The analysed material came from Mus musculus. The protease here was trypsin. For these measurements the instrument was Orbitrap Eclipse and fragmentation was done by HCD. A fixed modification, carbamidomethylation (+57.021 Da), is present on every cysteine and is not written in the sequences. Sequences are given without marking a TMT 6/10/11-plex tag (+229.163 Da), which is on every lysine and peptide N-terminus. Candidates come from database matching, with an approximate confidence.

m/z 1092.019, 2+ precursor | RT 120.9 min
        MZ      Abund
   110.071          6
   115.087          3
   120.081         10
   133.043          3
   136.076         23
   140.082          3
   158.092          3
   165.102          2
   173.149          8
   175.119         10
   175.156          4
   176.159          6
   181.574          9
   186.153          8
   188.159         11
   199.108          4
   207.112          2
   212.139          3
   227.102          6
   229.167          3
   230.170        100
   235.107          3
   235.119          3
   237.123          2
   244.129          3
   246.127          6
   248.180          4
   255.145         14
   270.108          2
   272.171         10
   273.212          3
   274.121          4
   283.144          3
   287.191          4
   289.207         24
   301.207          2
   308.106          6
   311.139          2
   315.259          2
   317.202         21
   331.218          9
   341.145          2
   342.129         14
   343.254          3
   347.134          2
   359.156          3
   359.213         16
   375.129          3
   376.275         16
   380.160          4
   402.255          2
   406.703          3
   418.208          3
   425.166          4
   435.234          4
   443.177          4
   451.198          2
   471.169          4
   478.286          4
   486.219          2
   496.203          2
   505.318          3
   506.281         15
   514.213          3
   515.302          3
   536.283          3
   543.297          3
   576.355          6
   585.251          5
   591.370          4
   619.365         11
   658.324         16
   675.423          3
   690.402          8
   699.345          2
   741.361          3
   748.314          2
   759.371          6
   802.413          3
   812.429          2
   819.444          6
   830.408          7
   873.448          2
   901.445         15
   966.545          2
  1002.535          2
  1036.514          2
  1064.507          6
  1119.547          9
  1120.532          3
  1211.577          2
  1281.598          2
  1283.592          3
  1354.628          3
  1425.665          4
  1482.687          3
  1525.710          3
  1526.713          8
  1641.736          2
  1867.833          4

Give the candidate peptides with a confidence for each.
SPEDTAAYFCIYTYPR (0.99)

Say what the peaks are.
175.119: y1, 272.171: y2, 435.234: y3, 536.283: y4, 699.345: y5, 812.429: y6, 1525.710: y12, 317.202: b1, 543.297: b3, 658.324: b4, 759.371: b5, 830.408: b6, 901.445: b7, 1064.507: b8, 1211.577: b9, 158.092: y1-NH3, 255.145: y2-NH3, 418.208: y3-NH3, 741.361: b5-H2O, 289.207: a1, 515.302: a3, 802.413: a6, 873.448: a7, 1036.514: a8, 244.129: int TAA, 342.129: int PED, 359.156: int DTAA, 443.177: int PEDT, 471.169: int YFC, 514.213: int PEDTA, 585.251: int PEDTAA, 120.081: F immonium, 133.043: C(cam) immonium, 136.076: Y immonium, 230.170: cleaved tag

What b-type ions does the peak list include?
b1, b3, b4, b5, b6, b7, b8 and b9.

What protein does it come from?
Sphingosine kinase 2 (Sphk2, Q9JIA7), residues 72 to 87.

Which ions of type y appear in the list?
y1, y2, y3, y4, y5, y6 and y12.

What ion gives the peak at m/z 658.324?
What appears at m/z 658.324 is b4, namely the first 4 residues (SPED), charge 1+.